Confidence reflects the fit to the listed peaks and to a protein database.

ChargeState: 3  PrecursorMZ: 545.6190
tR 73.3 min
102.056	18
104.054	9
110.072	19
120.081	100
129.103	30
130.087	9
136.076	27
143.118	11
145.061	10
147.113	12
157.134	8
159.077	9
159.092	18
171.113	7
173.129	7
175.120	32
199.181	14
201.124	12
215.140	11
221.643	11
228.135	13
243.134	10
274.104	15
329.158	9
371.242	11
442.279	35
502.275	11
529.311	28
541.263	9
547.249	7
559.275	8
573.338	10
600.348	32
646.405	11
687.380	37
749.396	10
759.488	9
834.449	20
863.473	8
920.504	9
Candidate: SGELTALEFSASPGLR (0.99)
Mods: none; Molecular formula: C71H115N19O25; Calculated monoisotopic mass: 1633.8312 Da; Matched intensity: 60%; Backbone bonds with an ion: 9 of 15; From protein: Rho guanine nucleotide exchange factor 5 (ARHGEF5, Q12774); Protein positions: 1394-1409; Measured neutral mass: 1633.835 Da
Marked peaks: 102.056 (E immonium) | 120.081 (F immonium) | 143.118 (internal GL-CO) | 145.061 (b2) | 159.077 (internal SA) | 171.113 (internal GL) | 175.120 (y1) | 215.140 (internal LT) | 221.643 (y4++) | 243.134 (internal EL) | 274.104 (b3) | 442.279 (y4) | 529.311 (y5) | 541.263 (b6-H2O) | 559.275 (b6) | 600.348 (y6) | 687.380 (y7) | 834.449 (y8)

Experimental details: The sample under study is from Homo sapiens. Conditions of this sample: material: bladder tissue; method: LC-MS/MS, Q Exactive HF. The sample was digested using trypsin. The data were collected using HCD fragmentation.